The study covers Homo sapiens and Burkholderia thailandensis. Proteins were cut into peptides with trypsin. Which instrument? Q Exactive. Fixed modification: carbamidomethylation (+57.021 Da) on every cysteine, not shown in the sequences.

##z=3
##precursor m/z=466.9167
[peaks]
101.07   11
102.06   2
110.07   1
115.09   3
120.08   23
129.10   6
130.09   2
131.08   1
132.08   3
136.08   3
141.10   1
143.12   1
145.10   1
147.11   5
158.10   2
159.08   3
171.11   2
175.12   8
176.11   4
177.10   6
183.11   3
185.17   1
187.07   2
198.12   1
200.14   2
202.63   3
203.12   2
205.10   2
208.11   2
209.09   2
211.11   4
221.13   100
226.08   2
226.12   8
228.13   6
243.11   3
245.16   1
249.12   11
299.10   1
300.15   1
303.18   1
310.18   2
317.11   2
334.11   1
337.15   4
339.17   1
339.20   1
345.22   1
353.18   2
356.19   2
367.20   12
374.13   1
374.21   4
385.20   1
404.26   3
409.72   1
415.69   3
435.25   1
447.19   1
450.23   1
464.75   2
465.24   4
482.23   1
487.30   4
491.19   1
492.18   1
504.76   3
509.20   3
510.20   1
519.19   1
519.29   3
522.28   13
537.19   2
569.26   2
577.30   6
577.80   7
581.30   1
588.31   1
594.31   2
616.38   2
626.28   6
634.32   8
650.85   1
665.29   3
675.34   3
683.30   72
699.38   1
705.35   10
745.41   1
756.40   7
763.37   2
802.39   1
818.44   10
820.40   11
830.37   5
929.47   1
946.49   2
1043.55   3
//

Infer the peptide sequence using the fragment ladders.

The precursor has m/z 466.9167 and charge 3+, which gives a neutral mass of 1397.728 Da.

y series from the C-terminal end, starting value H2O + H+ (19.018):
y1 175.12: +156.10 = R
y3 404.26: +229.14 = a gap, perhaps K + T
y4 519.29: +115.03 = D
y5 634.32: +115.03 = D
y6 705.35: +71.03 = A
y7 818.44: +113.09 = L/I
y8 946.49: +128.05 = Q
y9 1043.55: +97.06 = P
The gap from the last y ion to the whole peptide (MH+) is 355.19, which corresponds to an unassigned stretch

b ions in order from the N-terminus, measured from a proton (1.007):
b2 228.13: +227.12 = a gap, perhaps A + R, or L/I + N, or Q + V
b3 356.19: +128.06 = Q
b5 581.30: +225.11 = a gap, perhaps P + Q

These singly charged ions give only part of the sequence: [227.12 Da]QPQLADD[229.14 Da]R. I and L are not distinguished.

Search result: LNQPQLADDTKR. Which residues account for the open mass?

Gap 227.12 -> LN (227.127)
Gap 229.14 -> TK (229.143)
Peptide mass: 1397.726 Da (calculated).

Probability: 99%
Annotated peaks:
y1 175.12
y3 404.26
y3^2+ 202.63
y4 519.29
y5 634.32
y6 705.35
y6^2+ 353.18
y7 818.44
y7^2+ 409.72
y8 946.49
y9 1043.55
y9^2+ 522.28
b2 228.13
b3 356.19
b5 581.30
y8-NH3 929.47
y8-H2O^2+ 464.75
y8-NH3^2+ 465.24
y10-H2O^2+ 577.30
y10-NH3^2+ 577.80
b2-NH3 211.11
b3-NH3 339.17
a2 200.14
internal-LAD 300.15
internal-PQL 339.20
immonium Q 101.07